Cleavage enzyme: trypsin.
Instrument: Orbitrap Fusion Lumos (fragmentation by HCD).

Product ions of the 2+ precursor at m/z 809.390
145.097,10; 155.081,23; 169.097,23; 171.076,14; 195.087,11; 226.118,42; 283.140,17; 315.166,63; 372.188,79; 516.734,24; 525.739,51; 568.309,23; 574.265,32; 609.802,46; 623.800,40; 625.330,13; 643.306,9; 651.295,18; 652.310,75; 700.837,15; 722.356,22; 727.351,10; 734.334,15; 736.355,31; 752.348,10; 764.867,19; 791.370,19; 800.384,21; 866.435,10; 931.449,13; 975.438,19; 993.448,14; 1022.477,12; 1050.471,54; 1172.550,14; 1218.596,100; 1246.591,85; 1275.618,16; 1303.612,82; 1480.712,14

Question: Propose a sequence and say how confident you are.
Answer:
1. HGNRGETGPSGPVGPAGA (firm)

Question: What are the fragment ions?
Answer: GP internal at 155.081; PA internal at 169.097; b2 at 195.087; GPA internal at 226.118; GPAG internal at 283.140; y4 at 315.166; y5 at 372.188; b11-H2O 2+ at 516.734; b11 2+ at 525.739; y7 at 568.309; b12 2+ at 574.265; b13 2+ at 623.800; y8 at 625.330; b14-H2O 2+ at 643.306; b6 at 651.295; b14 2+ at 652.310; b15 2+ at 700.837; b16-H2O 2+ at 727.351; b7-H2O at 734.334; b16 2+ at 736.355; b7 at 752.348; b17 2+ at 764.867; prec-H2O 2+ at 800.384; y11 at 866.435; b10-H2O at 975.438; b10 at 993.448; a11 at 1022.477; b11 at 1050.471; a13 at 1218.596; b13 at 1246.591; a14 at 1275.618; b14 at 1303.612; y17 at 1480.712

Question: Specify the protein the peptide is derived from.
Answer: Collagen alpha-2(I) chain (COL1A2, P08123), residues 975 to 992.